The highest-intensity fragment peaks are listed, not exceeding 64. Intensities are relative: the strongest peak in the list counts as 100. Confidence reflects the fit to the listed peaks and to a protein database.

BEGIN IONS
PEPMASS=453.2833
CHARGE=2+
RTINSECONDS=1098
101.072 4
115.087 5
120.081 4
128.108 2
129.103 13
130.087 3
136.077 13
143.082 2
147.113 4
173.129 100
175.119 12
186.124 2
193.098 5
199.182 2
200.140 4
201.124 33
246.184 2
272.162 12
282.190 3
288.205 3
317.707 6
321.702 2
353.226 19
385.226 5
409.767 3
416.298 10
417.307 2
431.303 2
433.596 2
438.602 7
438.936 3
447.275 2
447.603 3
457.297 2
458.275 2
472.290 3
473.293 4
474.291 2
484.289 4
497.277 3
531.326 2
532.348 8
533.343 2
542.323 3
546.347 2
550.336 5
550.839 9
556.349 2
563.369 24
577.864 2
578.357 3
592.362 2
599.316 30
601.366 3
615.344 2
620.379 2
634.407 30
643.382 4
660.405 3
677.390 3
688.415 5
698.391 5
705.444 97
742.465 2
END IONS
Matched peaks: 173.129 (a2); 705.444 (y6); 201.124 (b2); 634.407 (y5); 563.369 (y4); 353.226 (y6 2+); 272.162 (b3); 175.119 (y1); 416.298 (y3); 317.707 (y5 2+); 115.087 (internal-AA-CO); 688.415 (y6-NH3); 120.081 (imm(F)); 288.205 (y2); 282.190 (y4 2+); 409.767 (y7 2+); 143.082 (internal-AA); 546.347 (y4-NH3)
Call: SIAAFKLR
How sure: 99%
Modifications: none
Molecular formula: C42H72N12O10
Precursor mass error: +2.9 ppm
Bonds covered: 7 of 7
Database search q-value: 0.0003
Source protein: Large ribosomal subunit protein uL5 (rplE, A0A8S0VVW0)
Location: 73-80
Precursor neutral mass: 904.552 Da
Stretches of unproven order: none
Further peaks fit a co-eluting peptide: RIDVDVQTGKVK, 3+, precursor 453.27. Ions: 147.113 (y1); 246.184 (y2); 431.303 (y4); 484.289 (b4); 532.348 (y5); 599.316 (b5); 660.405 (y6); 698.391 (b6)

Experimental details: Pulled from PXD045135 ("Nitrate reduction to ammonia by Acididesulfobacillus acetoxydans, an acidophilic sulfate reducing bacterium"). Origin (species): Acididesulfobacillus acetoxydans. Conditions of this sample: strain: DSM 29876; material: cells; medium: anoxic basal medium with glycerol and yeast extract; time: mid-exponential phase; treatment: sulfate as electron acceptor (20 mM sulfate). Protein digestion was performed with trypsin. Instrument: Orbitrap Exploris 480 (fragmentation by HCD).